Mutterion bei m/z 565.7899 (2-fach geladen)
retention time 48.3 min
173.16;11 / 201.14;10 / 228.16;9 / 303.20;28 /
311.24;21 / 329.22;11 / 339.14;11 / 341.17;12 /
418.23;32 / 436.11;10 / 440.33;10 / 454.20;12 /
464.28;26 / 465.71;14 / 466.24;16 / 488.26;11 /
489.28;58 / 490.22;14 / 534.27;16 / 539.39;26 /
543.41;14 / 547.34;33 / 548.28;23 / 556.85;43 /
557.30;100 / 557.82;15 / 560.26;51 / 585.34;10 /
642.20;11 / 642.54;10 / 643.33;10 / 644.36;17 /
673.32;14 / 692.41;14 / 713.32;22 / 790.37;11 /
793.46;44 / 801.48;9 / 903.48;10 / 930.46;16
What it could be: {"SIEQLAADQR": "firm"}
Modifications: none
Theoretical neutral mass: 1129.5728 Da
Share of listed intensity explained: 40%
Bond coverage: 7 of 9
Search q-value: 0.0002
Protein: OCRE domain-containing protein (AB1Y20_008098, A0AB34IVL9)
Location: 292-301
Peak annotations: y4 489.28, y5 560.26, precursor-H2O^2 556.85, y3 418.23, y2 303.20, b7 713.32, y8 930.46, y6 673.32, y4 iso1 490.22, y8^2 465.71, a2 173.16, b6 642.20, b2 201.14, y7 801.48

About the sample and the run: Sample from Prymnesium parvum. Conditions of this sample: strain: 12B1; material: lyophilized cell pellet; extract: tryptic peptides (urea/SDS lysate). Digest: trypsin. How were the spectra acquired? On Orbitrap Fusion, using CID. MS2 resolution: low (0.5 m/z tolerance).